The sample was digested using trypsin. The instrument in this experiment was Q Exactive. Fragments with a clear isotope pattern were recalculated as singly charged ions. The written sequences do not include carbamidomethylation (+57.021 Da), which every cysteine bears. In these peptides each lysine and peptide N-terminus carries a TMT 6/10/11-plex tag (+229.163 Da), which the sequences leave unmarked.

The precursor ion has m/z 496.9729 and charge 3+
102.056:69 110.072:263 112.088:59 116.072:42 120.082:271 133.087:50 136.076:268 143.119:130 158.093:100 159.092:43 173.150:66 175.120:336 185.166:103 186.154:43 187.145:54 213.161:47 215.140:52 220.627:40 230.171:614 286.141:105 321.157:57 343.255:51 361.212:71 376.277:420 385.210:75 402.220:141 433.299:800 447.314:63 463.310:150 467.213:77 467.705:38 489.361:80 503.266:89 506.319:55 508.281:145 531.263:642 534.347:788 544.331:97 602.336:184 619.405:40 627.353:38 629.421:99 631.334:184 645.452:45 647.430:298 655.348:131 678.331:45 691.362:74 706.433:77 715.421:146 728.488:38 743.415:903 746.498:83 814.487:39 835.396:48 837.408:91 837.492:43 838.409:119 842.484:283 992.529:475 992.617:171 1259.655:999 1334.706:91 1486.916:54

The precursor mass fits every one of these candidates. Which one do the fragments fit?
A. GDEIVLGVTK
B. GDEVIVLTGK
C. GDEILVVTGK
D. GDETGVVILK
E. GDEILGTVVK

It's B: GDEVIVLTGK.

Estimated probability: 0.99
Identified fragments:
102.056  imm. E
185.166  internal-VI-CO
187.145  internal-LT-CO
213.161  internal-VI
215.140  internal-LT
230.171  whole tag
376.277  y1
402.220  b2
433.299  y2
503.266  a3
531.263  b3
534.347  y3
629.421  y4-H2O
647.430  y4
715.421  a5
728.488  y5-H2O
743.415  b5
746.498  y5
814.487  a6
842.484  b6